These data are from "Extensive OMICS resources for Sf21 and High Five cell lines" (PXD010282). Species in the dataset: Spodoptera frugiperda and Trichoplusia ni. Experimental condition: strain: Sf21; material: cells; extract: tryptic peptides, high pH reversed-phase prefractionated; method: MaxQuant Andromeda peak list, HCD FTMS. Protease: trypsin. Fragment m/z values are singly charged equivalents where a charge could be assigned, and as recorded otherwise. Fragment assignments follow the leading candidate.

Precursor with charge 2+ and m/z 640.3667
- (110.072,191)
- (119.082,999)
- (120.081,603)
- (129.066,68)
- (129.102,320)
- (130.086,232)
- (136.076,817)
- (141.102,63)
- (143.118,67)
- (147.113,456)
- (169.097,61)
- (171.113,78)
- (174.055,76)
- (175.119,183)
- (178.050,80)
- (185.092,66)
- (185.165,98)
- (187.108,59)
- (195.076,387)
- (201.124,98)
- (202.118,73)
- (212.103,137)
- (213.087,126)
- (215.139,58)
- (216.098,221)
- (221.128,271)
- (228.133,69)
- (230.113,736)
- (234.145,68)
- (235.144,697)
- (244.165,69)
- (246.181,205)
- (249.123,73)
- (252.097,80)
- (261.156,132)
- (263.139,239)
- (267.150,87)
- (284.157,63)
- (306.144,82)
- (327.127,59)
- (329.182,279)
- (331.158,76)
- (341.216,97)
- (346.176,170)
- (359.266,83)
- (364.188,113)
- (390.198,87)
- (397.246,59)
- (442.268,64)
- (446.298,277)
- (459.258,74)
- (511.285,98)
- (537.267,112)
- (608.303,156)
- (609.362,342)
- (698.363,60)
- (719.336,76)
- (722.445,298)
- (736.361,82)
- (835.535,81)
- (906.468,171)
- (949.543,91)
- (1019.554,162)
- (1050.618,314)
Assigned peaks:
y1-H2O 129.102
y1-NH3 130.086
Imm-Y 136.076
y1 147.113
a2 202.118
b2-H2O 212.103
b2-NH3 213.087
b2 230.113
y2 246.181
int. TNL 329.182
b3 331.158
int. NLL 341.216
int. LYS-H2O 346.176
y3 359.266
int. LYS 364.188
int. TNLL 442.268
y4 446.298
y5 609.362
y6 722.445
y7 835.535
y9 1050.618
First choice: TQTNLLYSLVK, very strong
Mods: none; Chemical formula: C58H98N14O18; Mass error: +0.4 ppm; Share of listed intensity explained: 44%; Taxon: Spodoptera frugiperda; Observed mass: 1278.719 Da; Residues whose order the peaks leave open: T1-Q2